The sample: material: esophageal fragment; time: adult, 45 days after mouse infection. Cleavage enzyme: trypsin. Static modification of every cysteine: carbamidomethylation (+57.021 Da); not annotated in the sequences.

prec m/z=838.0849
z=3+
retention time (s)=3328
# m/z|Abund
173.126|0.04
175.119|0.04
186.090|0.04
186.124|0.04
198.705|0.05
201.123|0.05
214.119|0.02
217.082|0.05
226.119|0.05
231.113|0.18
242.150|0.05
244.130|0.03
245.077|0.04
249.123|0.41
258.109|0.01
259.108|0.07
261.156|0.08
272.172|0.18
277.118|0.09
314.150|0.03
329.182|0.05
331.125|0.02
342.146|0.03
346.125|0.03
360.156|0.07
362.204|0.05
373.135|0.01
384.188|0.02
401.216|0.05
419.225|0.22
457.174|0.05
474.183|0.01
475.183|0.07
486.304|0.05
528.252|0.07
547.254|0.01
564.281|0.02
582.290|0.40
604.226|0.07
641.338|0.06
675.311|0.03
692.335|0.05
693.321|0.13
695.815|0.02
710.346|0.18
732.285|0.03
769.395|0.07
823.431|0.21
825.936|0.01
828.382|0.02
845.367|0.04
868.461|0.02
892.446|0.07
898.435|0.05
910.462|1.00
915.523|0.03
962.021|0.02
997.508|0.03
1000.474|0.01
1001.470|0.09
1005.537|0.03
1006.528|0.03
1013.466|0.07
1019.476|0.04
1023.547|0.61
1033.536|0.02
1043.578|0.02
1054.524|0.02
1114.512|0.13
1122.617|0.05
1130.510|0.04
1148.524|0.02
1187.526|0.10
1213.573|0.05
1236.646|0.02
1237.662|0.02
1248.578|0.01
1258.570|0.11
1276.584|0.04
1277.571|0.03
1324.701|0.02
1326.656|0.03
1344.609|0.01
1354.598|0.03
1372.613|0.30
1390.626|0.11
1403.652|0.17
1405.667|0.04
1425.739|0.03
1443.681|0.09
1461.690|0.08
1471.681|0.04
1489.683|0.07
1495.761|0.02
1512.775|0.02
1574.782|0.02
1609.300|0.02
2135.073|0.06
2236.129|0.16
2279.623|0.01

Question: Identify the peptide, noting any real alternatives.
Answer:
#1 EFTDEQLREGANVISLQYGTNK (almost certain, 99%)

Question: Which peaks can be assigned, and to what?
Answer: 261.156 = y2, 362.204 = y3, 419.225 = y4, 582.290 = y5, 710.346 = y6, 823.431 = y7, 910.462 = y8, 1023.547 = y9, 1122.617 = y10, 2135.073 = y19, 2236.129 = y20, 277.118 = b2, 1019.476 = b8, 1148.524 = b9, 1276.584 = b11, 1390.626 = b12, 695.815 = b12++, 1489.683 = b13, 244.130 = y2-NH3, 401.216 = y4-H2O, 564.281 = y5-H2O, 692.335 = y6-H2O, 693.321 = y6-NH3, 892.446 = y8-H2O, 1005.537 = y9-H2O, 1006.528 = y9-NH3, 259.108 = b2-H2O, 360.156 = b3-H2O, 475.183 = b4-H2O, 604.226 = b5-H2O, 732.285 = b6-H2O, 845.367 = b7-H2O, 1001.470 = b8-H2O, 1130.510 = b9-H2O, 1187.526 = b10-H2O, 1258.570 = b11-H2O, 1372.613 = b12-H2O, 1471.681 = b13-H2O, 249.123 = a2, 1248.578 = a11, 1461.690 = a13, 186.124 = internal-NV-CO, 201.123 = internal-IS, 214.119 = internal-NV, 217.082 = internal-TD, 242.150 = internal-QL, 245.077 = internal-DE, 258.109 = internal-EQ, 329.182 = internal-SLQ, 346.125 = internal-TDE, 373.135 = internal-DEQ, 474.183 = internal-TDEQ

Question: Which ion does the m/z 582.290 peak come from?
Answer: m/z 582.290 is assigned as y5, that is, the last 5 residues (YGTNK), charge 1+.

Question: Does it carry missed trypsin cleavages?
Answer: Cleavage was missed after R8, for a total of 1.

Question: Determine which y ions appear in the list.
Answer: y2, y3, y4, y5, y6, y7, y8, y9, y10, y19 and y20.

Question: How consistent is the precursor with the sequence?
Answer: Computed m/z 838.0820, giving +3.5 ppm error.